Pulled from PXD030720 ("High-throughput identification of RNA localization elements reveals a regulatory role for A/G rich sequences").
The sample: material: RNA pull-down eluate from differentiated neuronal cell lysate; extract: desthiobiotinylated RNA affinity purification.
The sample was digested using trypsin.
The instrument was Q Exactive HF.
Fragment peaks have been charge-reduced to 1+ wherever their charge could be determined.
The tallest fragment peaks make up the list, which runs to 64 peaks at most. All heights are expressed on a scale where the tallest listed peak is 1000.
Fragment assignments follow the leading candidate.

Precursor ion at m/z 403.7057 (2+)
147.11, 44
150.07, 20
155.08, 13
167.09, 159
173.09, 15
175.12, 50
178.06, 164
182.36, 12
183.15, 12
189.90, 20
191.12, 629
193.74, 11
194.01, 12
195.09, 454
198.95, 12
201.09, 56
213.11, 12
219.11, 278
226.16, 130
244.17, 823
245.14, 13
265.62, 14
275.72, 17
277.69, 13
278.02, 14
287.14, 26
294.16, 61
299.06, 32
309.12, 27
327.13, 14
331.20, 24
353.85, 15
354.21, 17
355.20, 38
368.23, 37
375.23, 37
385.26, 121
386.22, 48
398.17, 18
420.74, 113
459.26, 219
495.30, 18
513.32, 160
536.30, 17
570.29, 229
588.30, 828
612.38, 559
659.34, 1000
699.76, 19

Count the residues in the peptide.
Residues: 7.

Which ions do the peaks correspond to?
147.11 → y1
173.09 → int. AE-CO
191.12 → a2
201.09 → int. AE
219.11 → b2
226.16 → y2-H2O
244.17 → y2
354.21 → y3-H2O
355.20 → y3-NH3
459.26 → y4
570.29 → y5-H2O
588.30 → y5
659.34 → y6

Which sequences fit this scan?
FAESQPK (99%)

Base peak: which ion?
That peak, m/z 659.34, is y6: the last 6 residues (AESQPK), charge 1+.

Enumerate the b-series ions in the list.
b2.

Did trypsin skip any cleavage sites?
No, none.